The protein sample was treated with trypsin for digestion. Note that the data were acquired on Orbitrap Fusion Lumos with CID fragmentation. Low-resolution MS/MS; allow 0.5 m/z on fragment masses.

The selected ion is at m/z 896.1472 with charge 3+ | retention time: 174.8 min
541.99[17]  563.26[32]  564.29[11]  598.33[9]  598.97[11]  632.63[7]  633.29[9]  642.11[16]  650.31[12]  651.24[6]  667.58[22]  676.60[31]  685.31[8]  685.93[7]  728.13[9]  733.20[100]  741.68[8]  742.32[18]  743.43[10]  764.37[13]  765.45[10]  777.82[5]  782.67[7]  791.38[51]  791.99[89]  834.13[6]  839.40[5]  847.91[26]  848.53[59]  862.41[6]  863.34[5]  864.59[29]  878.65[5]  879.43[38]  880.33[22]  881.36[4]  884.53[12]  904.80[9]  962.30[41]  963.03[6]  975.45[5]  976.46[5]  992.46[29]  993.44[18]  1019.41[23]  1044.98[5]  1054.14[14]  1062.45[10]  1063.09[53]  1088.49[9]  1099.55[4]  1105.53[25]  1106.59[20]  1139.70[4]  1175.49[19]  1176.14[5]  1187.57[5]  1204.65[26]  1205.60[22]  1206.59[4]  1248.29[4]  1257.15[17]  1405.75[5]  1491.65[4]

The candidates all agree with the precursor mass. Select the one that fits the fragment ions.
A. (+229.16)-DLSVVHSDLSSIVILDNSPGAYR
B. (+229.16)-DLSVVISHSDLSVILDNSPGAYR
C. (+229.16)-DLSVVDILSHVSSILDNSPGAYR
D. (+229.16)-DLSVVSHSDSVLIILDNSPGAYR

A - (+229.16)-DLSVVHSDLSSIVILDNSPGAYR. The matched b and y ions number 23 for A, 19 for B, 16 for C and 17 for D.

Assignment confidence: 99%
Peak labels: b8^2 = 541.99 | y5 = 563.26 | y5 iso1 = 564.29 | b9^2 = 598.33 | y6-NH3 = 633.29 | b10^2 = 642.11 | y6 = 650.31 | y6 iso1 = 651.24 | b11-H2O^2 = 676.60 | b11^2 = 685.31 | b12^2 = 742.32 | y7 = 764.37 | b13^2 = 791.38 | b14^2 = 847.91 | y8 = 879.43 | y8 iso1 = 880.33 | b15^2 = 904.80 | b16^2 = 962.30 | y9-NH3 = 975.45 | y9 = 992.46 | y9 iso1 = 993.44 | b17^2 = 1019.41 | b18^2 or y20-H2O^2 = 1062.45 | y10-NH3 = 1088.49 | y10 = 1105.53 | y10 iso1 = 1106.59 | b20^2 = 1139.70 | b21^2 = 1175.49 | y11-NH3 = 1187.57 | y11 = 1204.65 | y11 iso1 = 1205.60 | b22^2 = 1257.15 | y14 = 1491.65